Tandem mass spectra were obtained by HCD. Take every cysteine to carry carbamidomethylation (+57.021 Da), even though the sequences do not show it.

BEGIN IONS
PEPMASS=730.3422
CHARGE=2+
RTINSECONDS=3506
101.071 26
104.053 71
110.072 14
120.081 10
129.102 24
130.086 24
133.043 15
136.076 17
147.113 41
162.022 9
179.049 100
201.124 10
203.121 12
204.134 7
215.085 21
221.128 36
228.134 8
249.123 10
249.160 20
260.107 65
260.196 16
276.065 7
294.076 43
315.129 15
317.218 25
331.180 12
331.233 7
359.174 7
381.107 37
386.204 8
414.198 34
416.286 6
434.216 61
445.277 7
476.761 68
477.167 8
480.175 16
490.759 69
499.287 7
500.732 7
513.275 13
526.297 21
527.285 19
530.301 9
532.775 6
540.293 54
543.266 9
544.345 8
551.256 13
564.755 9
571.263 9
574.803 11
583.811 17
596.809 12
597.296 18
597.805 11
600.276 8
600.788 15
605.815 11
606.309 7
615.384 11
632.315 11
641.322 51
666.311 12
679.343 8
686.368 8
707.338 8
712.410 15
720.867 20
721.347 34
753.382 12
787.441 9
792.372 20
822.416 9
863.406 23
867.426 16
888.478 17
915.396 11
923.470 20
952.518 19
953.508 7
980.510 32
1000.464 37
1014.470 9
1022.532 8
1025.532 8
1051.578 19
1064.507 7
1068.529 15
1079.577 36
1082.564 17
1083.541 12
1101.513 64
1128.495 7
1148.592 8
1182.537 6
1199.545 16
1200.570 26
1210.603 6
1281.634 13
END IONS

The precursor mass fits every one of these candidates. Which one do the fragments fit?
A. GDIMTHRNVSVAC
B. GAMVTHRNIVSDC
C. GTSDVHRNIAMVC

B, peptide GAMVTHRNIVSDC. The b and y ions that match come to 5 for A, 24 for B and 7 for C.

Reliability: 99%
Fragment annotation:
y1	179.049
immonium M	104.053
b9^2+	490.759
b3	260.107
y9	1101.513
b8^2+	434.216
b10^2+	540.293
b12^2+	641.322
y2	294.076
y8	1000.464
y3	381.107
b10	1079.577
b9	980.510
y10	1200.570
a2	101.071
y7	863.406
a9	952.518
a10	1051.578
b11^2+	583.811
y4	480.175
b8	867.426
immonium C(cam)	133.043
y10^2+	600.788
immonium H	110.072
y9^2+	551.256
b12	1281.634
a4	331.180
b7	753.382
y11^2+	666.311
b11-H2O^2+	574.803
b12-H2O^2+	632.315
int(VT)	201.124
b11-H2O	1148.592
int(NI)	228.134
b4	359.174
y8^2+	500.732
y2-H2O	276.065